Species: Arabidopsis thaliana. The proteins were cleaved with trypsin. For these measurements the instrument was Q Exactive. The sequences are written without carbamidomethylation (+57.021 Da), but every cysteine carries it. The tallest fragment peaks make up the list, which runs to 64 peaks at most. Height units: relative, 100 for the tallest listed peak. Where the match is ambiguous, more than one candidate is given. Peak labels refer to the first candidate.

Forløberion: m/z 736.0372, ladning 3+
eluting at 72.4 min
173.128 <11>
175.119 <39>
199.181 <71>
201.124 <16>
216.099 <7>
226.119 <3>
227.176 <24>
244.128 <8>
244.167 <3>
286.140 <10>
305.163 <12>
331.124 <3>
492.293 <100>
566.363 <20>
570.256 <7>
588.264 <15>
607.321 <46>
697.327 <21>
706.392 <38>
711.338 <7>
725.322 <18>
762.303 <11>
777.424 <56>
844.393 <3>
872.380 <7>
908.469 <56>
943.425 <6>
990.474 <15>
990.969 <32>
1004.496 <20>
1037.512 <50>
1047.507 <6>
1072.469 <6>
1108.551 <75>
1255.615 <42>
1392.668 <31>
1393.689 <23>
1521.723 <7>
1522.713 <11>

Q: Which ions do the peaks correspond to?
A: 175.119 y1 +R, 492.293 y4 +AVF, 607.321 y5 +D, 706.392 y6 +V, 777.424 y7 +A, 908.469 y8 +M, 1037.512 y9 +E, 1108.551 y10 +A, 1255.615 y11 +F, 1392.668 y12 +H, 1521.723 y13 +E, 990.474 y17++, 227.176 b2 +IL, 305.163 y2-NH3, 199.181 a2, 173.128 internal LS-CO, 201.124 internal LS, 216.099 internal SQ, 244.128 internal DK, 286.140 internal AVD, 331.124 internal SQD, 990.969 y17++ 13C, 1522.713 y13 13C

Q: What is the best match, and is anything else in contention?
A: ILSQDKEHFAEMAVDAVFR
Confidence: secure
Not ruled out: none close

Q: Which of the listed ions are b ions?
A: b2.

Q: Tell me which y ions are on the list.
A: y1, y4, y5, y6, y7, y8, y9, y10, y11, y12, y13 and y17.

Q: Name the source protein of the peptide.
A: T-complex protein 1 subunit beta (CCT2, Q940P8), residues 166 to 184.